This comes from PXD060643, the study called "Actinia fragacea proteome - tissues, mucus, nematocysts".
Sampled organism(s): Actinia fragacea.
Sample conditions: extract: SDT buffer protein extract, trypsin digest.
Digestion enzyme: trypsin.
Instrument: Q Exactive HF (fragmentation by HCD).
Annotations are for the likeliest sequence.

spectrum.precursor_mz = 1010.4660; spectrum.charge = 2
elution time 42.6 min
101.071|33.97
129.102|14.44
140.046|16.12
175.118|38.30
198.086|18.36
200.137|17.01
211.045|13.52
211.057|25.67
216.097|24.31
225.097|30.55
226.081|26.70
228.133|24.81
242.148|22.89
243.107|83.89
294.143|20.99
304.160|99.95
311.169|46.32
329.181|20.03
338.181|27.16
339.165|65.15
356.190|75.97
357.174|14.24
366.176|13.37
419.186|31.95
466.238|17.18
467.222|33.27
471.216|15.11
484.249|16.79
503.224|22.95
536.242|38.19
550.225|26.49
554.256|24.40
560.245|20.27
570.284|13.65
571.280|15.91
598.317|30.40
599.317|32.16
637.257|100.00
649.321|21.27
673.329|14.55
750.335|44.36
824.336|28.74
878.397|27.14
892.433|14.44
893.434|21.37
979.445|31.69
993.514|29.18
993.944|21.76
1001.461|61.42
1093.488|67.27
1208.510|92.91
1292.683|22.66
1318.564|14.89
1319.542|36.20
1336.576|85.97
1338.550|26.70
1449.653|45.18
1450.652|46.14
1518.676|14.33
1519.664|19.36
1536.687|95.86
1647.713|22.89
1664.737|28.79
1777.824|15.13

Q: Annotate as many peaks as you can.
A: y5+ 637.26; y2+ 304.16; y13+ 1536.69; y10+ 1208.51; y11+ 1336.58; b2+ 243.11; b3+ 356.19; y9+ 1093.49; b3-NH3+ 339.17; prec-H2O++ 1001.46; internal LQS-H2O 311.17; y12+ 13C 1450.65; y12+ 1449.65; y6+ 750.34; y1+ 175.12; y11-NH3+ 1319.54; a1+ 101.07; b4-NH3+ 467.22; y3+ 419.19; y8+ 979.45; b2-H2O+ 225.10; y14+ 1664.74; b3-H2O+ 338.18; y7+ 878.40; b2-NH3+ 226.08; y4+ 550.23; internal NL 228.13; b5-NH3+ 554.26; internal QS 216.10; internal LQ 242.15; y14-NH3+ 1647.71; internal LQS 329.18; y13-NH3+ 1519.66; internal QS-H2O 198.09; b4-H2O+ 466.24; internal NL-CO 200.14; b4+ 484.25; b5+ 571.28; y15+ 1777.82; internal LQDN 471.22; y11-H2O+ 1318.56; y13-H2O+ 1518.68; internal LQD 357.17

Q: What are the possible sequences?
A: QNLQSLQDNTQLSMDER
Confidence: near certain